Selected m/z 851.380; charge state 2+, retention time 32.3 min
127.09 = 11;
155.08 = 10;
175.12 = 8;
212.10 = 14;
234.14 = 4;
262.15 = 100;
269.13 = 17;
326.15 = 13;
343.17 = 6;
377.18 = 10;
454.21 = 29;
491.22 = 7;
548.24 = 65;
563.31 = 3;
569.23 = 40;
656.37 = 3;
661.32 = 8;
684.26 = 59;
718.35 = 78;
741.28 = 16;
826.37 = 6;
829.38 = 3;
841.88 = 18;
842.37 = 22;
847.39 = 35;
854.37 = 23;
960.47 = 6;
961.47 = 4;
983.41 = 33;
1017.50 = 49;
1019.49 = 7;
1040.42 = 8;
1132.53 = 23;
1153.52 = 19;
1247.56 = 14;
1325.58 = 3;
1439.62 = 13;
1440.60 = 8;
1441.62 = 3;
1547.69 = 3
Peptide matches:
  [Acetyl]-GGGGGQDNGLEGLGNDSR (95%)
Mods: acetylation on the N-terminus; Chemical formula: C65H104N24O30; Share of listed intensity explained: 50%; Backbone bonds with an ion: 10 of 17; Residues the ladder does not order: G1-N8
Fragment annotation: {"175.12": "y1", "262.15": "y2", "377.18": "y3", "491.22": "y4", "548.24": "y5", "661.32": "y6", "718.35": "y7", "829.38": "y8-H2O", "842.37": "parent-H2O 2+", "847.39": "y8", "960.47": "y9", "1017.50": "y10", "1325.58": "b15", "1440.60": "b16"}

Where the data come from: Taxon: Homo sapiens. The digest was prepared with trypsin. The method of fragmentation was HCD.